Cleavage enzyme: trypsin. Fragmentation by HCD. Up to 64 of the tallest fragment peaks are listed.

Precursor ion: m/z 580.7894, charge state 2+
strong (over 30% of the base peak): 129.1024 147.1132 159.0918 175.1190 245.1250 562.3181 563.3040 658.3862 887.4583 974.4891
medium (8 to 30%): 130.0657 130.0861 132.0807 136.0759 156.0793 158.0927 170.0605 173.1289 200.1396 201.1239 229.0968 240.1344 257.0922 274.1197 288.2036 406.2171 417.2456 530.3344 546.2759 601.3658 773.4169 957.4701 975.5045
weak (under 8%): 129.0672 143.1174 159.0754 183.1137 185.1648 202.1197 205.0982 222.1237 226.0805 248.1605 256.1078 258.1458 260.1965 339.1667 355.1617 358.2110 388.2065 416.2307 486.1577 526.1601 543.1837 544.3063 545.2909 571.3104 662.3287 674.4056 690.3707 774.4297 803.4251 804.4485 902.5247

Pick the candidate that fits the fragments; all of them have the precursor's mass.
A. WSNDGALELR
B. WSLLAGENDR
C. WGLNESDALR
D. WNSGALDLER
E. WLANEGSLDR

Best fit: A
Per candidate, the matched b and y ions number 10 for A, 4 for B, 3 for C, 4 for D and 2 for E.

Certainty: very high
Assignments:
159.0918  Imm-W
175.1190  y1
974.4891  y9
658.3862  y6
887.4583  y8
773.4169  y7
288.2036  y2
530.3344  y4
417.2456  y3
957.4701  y9-NH3
158.0927  y1-NH3
601.3658  y5
274.1197  b2
543.1837  b5-NH3
256.1078  b2-H2O
129.0672  internal-GA
486.1577  b4-NH3